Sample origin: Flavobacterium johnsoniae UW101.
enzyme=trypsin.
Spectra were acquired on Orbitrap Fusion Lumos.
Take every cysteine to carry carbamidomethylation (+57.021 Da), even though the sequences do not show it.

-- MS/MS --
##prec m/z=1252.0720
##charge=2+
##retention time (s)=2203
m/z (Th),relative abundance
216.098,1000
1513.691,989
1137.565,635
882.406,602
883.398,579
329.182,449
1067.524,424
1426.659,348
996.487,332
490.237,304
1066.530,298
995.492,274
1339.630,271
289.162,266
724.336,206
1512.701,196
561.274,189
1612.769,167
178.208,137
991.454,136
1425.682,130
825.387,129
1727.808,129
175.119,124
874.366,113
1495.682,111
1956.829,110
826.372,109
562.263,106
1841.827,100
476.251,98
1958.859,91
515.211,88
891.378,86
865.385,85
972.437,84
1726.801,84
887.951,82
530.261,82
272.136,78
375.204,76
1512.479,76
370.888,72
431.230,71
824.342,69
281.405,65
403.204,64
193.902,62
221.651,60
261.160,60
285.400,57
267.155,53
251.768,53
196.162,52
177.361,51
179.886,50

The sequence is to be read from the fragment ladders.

With m/z 1252.0720 and charge 2+, the precursor has a neutral mass of 2502.129 Da.

We read the y series from the C-terminus, starting from water plus a proton (19.018):
y1 175.119: +156.101 = R
y2 289.162: +114.043 = N
y3 403.204: +114.042 = N
y4 490.237: +87.033 = S
y5 561.274: +71.037 = A
y6 724.336: +163.062 = Y
y7 825.387: +101.051 = T
y8 882.406: +57.019 = G
y9 995.492: +113.086 = L/I
y10 1066.530: +71.038 = A
y11 1137.565: +71.035 = A
y13 1339.630: +202.065 = a gap consistent with A + M, or D + S
y14 1426.659: +87.029 = S
y15 1513.691: +87.032 = S
y16 1612.769: +99.078 = V
y17 1726.801: +114.032 = N
y18 1841.827: +115.026 = D
MH+ minus the last y ion: 661.31 = an unassigned stretch

b series, read from the N-terminus, beginning at a proton (1.007):
b2 216.098: +215.091 = a gap consistent with N + T, or Q + S
b3 329.182: +113.084 = L/I
b4 476.251: +147.069 = F
b ion 891.378: +415.127 = an unassigned stretch

Given the precursor mass, the b ion at 476.251 and the y ion at 1841.827 break bonds that are 186.07 apart: a gap consistent with W, or A + D, or E + G

The steps fix [gap 215.091]LF[gap 186.07]DNVSS[gap 202.065]AALGTYASNNR, where a mass stands for residues that they leave open. L stands for leucine or isoleucine, which have the same mass.

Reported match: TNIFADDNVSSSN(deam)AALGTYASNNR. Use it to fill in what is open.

TN weighs 215.091, for the gap of 215.091.
AD weighs 186.064, for the gap of 186.07.
SN(deam) weighs 202.059, for the gap of 202.065.
Total: 2502.126 Da calculated, 2502.129 Da from the precursor.

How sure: 0.98
Annotation:
216.098: b(2)+
1513.691: y(15)+
1137.565: y(11)+
882.406: y(8)+
329.182: b(3)+
1426.659: y(14)+
996.487: y(9)+ 13C
490.237: y(4)+
1066.530: y(10)+
995.492: y(9)+
1339.630: y(13)+
289.162: y(2)+
724.336: y(6)+
561.274: y(5)+
1612.769: y(16)+
825.387: y(7)+
1727.808: y(17)+ 13C
175.119: y(1)+
874.366: b(8)-NH3+
1495.682: y(15)-H2O+
1841.827: y(18)+
476.251: b(4)+
891.378: b(8)+
865.385: y(8)-NH3+
972.437: b(9)-H2O+
1726.801: y(17)+
530.261: b(5)-NH3+
272.136: y(2)-NH3+
375.204: int(NIF)
403.204: y(3)+
261.160: int(IF)